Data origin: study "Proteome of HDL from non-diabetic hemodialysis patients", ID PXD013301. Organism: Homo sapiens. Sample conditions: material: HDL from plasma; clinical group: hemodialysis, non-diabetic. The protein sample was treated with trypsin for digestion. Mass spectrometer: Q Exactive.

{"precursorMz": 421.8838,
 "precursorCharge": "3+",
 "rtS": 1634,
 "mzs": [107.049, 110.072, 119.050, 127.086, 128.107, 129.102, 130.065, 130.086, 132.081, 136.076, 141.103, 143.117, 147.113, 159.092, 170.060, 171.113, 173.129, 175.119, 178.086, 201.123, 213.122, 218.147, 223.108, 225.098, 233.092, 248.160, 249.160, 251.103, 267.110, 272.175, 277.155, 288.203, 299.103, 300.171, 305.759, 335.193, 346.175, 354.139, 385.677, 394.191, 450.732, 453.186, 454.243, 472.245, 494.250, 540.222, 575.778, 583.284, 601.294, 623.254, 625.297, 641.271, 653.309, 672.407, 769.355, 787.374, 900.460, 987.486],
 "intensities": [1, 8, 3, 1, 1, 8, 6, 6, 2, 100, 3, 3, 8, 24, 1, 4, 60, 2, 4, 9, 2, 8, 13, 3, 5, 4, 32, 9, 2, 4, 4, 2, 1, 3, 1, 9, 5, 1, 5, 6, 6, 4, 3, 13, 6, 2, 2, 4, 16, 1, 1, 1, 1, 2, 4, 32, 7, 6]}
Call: IYSLWEHSTK
Assignment confidence: 99%
Modifications: none
Molecular formula: C59H86N14O17
Calculated mass: 1262.6295 Da
Error: +0.0 ppm
Bonds covered: 8 of 9
Stretches of unproven order: E6-H7
Ion assignments:
* 147.113 = y1+ +K
* 248.160 = y2+ +T
* 335.193 = y3+ +S
* 601.294 = y5+ +EH
* 787.374 = y6+ +W
* 394.191 = y6++
* 900.460 = y7+ +L
* 450.732 = y7++
* 987.486 = y8+ +S
* 494.250 = y8++
* 575.778 = y9++ +Y
* 277.155 = b2+ +IY
* 129.102 = y1-H2O+
* 130.086 = y1-NH3+
* 454.243 = y4-H2O+
* 583.284 = y5-H2O+
* 385.677 = y6-NH3++
* 346.175 = b3-H2O+
* 249.160 = a2+
* 173.129 = int(SL-CO)
* 201.123 = int(SL)
* 223.108 = int(YS-CO)
* 225.098 = int(HS)
* 233.092 = int(YS-H2O)
* 251.103 = int(YS)
* 267.110 = int(EH)
* 272.175 = int(LW-CO)
* 300.171 = int(LW)
* 354.139 = int(EHS)
* 453.186 = int(WEH)
* 540.222 = int(WEHS)
* 110.072 = imm H
* 136.076 = imm Y